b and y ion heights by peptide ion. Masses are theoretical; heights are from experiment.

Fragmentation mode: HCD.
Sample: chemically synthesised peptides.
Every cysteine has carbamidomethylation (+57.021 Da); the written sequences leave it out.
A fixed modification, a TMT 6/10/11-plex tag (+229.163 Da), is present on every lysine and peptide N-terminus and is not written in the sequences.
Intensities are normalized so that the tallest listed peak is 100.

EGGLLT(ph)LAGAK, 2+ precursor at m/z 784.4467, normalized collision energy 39
359.213	72	b(1)
376.276	91	y(1)
416.234	27	b(2)
447.313	30	y(2)
473.256	68	b(3)
504.334	88	y(3)
575.371	77	y(4)
586.340	100	b(4)
688.456	58	y(5)
699.424	50	b(5)
1095.638	4	y(8)

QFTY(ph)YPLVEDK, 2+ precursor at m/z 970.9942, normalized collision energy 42
358.229	94	b(1)
376.276	100	y(1)
491.303	24	y(2)
505.297	39	b(2)
606.345	41	b(3)
620.345	22	y(3)
719.414	14	y(4)
849.375	18	b(4)
929.551	28	y(6)
1012.438	11	b(5)
1092.614	4	y(7)

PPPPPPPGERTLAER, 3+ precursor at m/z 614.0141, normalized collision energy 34
175.119	66	y(1)
327.223	26	b(1)
373.219	18	y(6)²⁺
424.276	13	b(2)
488.283	2	y(4)
514.778	3	y(9)²⁺
521.328	4	b(3)
563.304	6	y(10)²⁺
589.330	8	y(5)
611.831	21	y(11)²⁺
618.381	2	b(4)
626.356	6	b(10)²⁺
660.357	51	y(12)²⁺
708.883	74	y(13)²⁺
733.422	3	b(12)²⁺
745.432	2	y(6)
757.410	100	y(14)²⁺
768.940	4	b(13)²⁺
833.462	49	b(14)²⁺
1028.548	2	y(9)
1095.604	3	b(9)
1125.601	3	y(10)
1222.654	5	y(11)
1319.707	4	y(12)
1416.759	3	y(13)